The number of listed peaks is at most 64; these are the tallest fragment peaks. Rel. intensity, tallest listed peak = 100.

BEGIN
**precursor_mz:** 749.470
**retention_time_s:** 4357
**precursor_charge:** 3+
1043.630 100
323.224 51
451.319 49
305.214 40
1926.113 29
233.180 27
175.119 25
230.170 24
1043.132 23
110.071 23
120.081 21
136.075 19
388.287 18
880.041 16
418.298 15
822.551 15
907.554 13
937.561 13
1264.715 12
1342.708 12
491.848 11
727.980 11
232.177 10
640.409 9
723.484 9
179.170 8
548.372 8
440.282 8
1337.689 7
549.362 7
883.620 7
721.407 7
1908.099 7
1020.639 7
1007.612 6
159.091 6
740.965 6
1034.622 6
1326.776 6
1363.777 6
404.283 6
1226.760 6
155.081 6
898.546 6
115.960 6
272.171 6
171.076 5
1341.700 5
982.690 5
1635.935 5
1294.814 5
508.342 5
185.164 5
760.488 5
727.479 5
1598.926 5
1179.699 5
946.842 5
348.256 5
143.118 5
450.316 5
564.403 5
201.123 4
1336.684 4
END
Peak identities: 451.32 (y(1) +K(tmtpro)), 883.62 (y(2) +K(tmtpro)), 982.69 (y(3) +V), 491.85 (y(3)^2+), 549.36 (y(4)^2+ +D), 1226.76 (y(5) +E), 640.41 (y(8)^3+ +K(tmtpro)FL), 760.49 (b(4)), 907.55 (b(5) +F), 1020.64 (b(6) +L), 1264.72 (b(8) +ED), 1363.78 (b(9) +V), 898.55 (b(10)^2+ +K(tmtpro)), 185.16 (a(2)), 120.08 (imm. F), 305.21 (cleaved tag)
Candidate sequences:
1. LVDK(tmtpro)FLEDVK(tmtpro)K(tmtpro), probability 0.99
Chemical formula: C86[13C]21H179N17[15N]6O27 | Calculated monoisotopic mass: 2245.3867 Da | Source protein: Alpha-1-antitrypsin (SERPINA1, P01009) | Position in protein: 150-160 | Organism: Homo sapiens | Neutral mass: 2245.388 Da | Order taken from the database: L1-D3

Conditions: The sample originates from Homo sapiens. The sample was digested using trypsin. Instrument: Orbitrap Exploris 480, HCD.